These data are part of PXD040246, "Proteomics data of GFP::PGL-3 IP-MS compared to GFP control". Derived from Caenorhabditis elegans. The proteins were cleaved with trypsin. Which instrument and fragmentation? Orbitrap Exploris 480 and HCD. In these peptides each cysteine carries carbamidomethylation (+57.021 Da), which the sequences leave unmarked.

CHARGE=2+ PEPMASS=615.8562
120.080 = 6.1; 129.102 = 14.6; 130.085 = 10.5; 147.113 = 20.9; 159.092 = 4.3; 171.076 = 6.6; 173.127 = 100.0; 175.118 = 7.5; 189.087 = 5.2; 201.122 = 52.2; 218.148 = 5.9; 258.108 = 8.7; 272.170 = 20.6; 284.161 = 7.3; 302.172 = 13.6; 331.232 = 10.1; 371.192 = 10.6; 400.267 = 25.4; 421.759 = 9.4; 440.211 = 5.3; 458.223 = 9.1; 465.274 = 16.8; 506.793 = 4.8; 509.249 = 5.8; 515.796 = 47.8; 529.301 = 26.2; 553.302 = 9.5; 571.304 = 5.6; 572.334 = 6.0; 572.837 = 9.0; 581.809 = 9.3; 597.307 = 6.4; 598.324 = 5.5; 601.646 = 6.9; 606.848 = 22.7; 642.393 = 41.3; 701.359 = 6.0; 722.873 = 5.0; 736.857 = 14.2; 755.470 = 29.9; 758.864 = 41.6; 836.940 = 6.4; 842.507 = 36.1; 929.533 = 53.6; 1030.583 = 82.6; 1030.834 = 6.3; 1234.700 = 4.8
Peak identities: y1 +R = 175.118 | y2 +P = 272.170 | y3 +K = 400.267 | y4 +E = 529.301 | y5 +L = 642.393 | y6 +L = 755.470 | y7 +S = 842.507 | y7(2+) = 421.759 | y8 +S = 929.533 | y8(2+) = 465.274 | y9 +T = 1030.583 | y9(2+) = 515.796 | y10(2+) +L = 572.334 | b2 +SL = 201.122 | b3 +T = 302.172 | y9-H2O(2+) = 506.793 | b3-H2O = 284.161 | b4-H2O = 371.192 | b5-H2O = 458.223 | b6-H2O = 571.304 | a2 = 173.127 | precursor-H2O(2+) = 606.848 | TS-H2O internal = 171.076 | TS internal = 189.087
Candidate: SLTSSLLEKPR - 99%
Calculated monoisotopic mass: 1229.6980 Da | Precursor mass error: -0.1 ppm | Share of listed intensity explained: 74% | Protein: ANK_REP_REGION domain-containing protein (CELE_F22G12.4, O45398) | Location: 51-61 | Specificity: one end was not made by the enzyme | Order not fixed by the main ion series: none